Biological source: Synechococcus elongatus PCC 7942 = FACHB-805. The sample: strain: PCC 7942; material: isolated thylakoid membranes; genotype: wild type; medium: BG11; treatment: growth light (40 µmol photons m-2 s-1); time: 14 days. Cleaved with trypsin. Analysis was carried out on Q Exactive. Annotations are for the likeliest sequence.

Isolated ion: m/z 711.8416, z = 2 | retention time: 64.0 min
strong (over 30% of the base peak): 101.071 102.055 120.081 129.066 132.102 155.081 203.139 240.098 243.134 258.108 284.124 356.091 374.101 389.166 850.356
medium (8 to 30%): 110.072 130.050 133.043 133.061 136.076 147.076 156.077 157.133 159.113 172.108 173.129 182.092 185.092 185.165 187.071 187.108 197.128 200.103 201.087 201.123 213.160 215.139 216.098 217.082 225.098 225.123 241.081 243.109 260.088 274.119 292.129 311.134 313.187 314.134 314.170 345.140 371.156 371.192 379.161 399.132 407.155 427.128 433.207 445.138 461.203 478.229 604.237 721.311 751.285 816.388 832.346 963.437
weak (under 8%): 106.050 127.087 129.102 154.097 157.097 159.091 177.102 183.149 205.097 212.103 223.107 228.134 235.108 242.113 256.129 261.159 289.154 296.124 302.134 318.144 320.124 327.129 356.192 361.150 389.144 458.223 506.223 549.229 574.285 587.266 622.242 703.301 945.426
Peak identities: 132.102 = y1+, 203.139 = y2+, 187.108 = b2+, 302.134 = b3+, 506.223 = b5+, 721.311 = b8+, 850.356 = b9+, 963.437 = b10+, 313.187 = y3-H2O+, 314.170 = y3-NH3+, 284.124 = b3-H2O+, 703.301 = b8-H2O+, 832.346 = b9-H2O+, 945.426 = b10-H2O+, 159.113 = a2+, 478.229 = a5+, 216.098 = internal-SGA, 240.098 = internal-GAE-H2O, 258.108 = internal-GAE, 260.088 = internal-SDG, 274.119 = internal-GFS-H2O, 292.129 = internal-GFS, 320.124 = internal-DGF, 345.140 = internal-SGAE, 371.192 = internal-IEQ, 407.155 = internal-SDGF, 101.071 = immonium Q, 102.055 = immonium E, 120.081 = immonium F
Candidate sequences:
1) VSDGFSGAEIEQAL [0.99]
Modifications: none
Formula: C61H95N15O24
Theoretical neutral mass: 1421.6674 Da
Backbone bonds with an ion: 8 of 13
Taxon: Synechococcus elongatus
Measured neutral mass: 1421.669 Da
Peptide ends: one end was not made by the enzyme
Residues the ladder does not order: V1-S2, G4-F5, S6-A8, E11-Q12